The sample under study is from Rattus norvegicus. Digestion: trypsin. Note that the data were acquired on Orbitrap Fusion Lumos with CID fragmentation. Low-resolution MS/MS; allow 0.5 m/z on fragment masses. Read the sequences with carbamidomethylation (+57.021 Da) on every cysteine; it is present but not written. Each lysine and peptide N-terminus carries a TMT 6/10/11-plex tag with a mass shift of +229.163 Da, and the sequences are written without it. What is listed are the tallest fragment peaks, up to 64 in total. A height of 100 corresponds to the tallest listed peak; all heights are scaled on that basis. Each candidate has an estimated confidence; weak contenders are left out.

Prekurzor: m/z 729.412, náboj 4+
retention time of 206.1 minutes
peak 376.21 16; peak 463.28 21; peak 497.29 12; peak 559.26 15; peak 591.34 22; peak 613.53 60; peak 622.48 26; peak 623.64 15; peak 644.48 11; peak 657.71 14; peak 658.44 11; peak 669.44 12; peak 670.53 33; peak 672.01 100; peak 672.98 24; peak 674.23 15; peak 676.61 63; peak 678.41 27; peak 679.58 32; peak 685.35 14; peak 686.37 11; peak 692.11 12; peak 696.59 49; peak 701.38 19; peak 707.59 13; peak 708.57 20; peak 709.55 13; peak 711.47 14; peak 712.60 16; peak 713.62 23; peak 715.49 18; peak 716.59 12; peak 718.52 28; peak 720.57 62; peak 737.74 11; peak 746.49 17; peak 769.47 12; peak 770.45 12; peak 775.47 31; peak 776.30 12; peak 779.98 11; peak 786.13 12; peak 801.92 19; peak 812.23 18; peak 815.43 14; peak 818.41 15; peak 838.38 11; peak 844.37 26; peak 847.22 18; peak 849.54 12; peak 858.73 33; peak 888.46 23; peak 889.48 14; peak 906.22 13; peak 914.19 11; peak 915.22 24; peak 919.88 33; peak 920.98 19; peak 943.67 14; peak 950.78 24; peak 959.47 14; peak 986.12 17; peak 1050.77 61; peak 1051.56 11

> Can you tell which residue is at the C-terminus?
That is lysine (K).

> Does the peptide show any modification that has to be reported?
None to report.

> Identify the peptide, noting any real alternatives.
LSEITDLKDELLAAEHSQSK
How sure: 0.99

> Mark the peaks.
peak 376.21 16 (y1); peak 463.28 21 (y2); peak 497.29 12 (?); peak 559.26 15 (b3); peak 591.34 22 (y3); peak 613.53 60 (?); peak 622.48 26 (?); peak 623.64 15 (?); peak 644.48 11 (?); peak 657.71 14 (?); peak 658.44 11 (?); peak 669.44 12 (?); peak 670.53 33 (?); peak 672.01 100 (?); peak 672.98 24 (?); peak 674.23 15 (?); peak 676.61 63 (y14³⁺); peak 678.41 27 (y4); peak 679.58 32 (?); peak 685.35 14 (?); peak 686.37 11 (?); peak 692.11 12 (?); peak 696.59 49 (?); peak 701.38 19 (?); peak 707.59 13 (?); peak 708.57 20 (?); peak 709.55 13 (?); peak 711.47 14 (?); peak 712.60 16 (?); peak 713.62 23 (?); peak 715.49 18 (?); peak 716.59 12 (?); peak 718.52 28 (?); peak 720.57 62 (?); peak 737.74 11 (?); peak 746.49 17 (?); peak 769.47 12 (?); peak 770.45 12 (?); peak 775.47 31 (b17³⁺); peak 776.30 12 (?); peak 779.98 11 (?); peak 786.13 12 (?); peak 801.92 19 (b10²⁺); peak 812.23 18 (?); peak 815.43 14 (y5); peak 818.41 15 (?); peak 838.38 11 (?); peak 844.37 26 (?); peak 847.22 18 (?); peak 849.54 12 (?); peak 858.73 33 (b11²⁺); peak 888.46 23 (b6); peak 889.48 14 (b6 isotope); peak 906.22 13 (?); peak 914.19 11 (?); peak 915.22 24 (b12²⁺); peak 919.88 33 (?); peak 920.98 19 (?); peak 943.67 14 (?); peak 950.78 24 (b13²⁺); peak 959.47 14 (?); peak 986.12 17 (b14²⁺); peak 1050.77 61 (b15²⁺); peak 1051.56 11 (?)

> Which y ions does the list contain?
y1, y2, y3, y4, y5 and y14.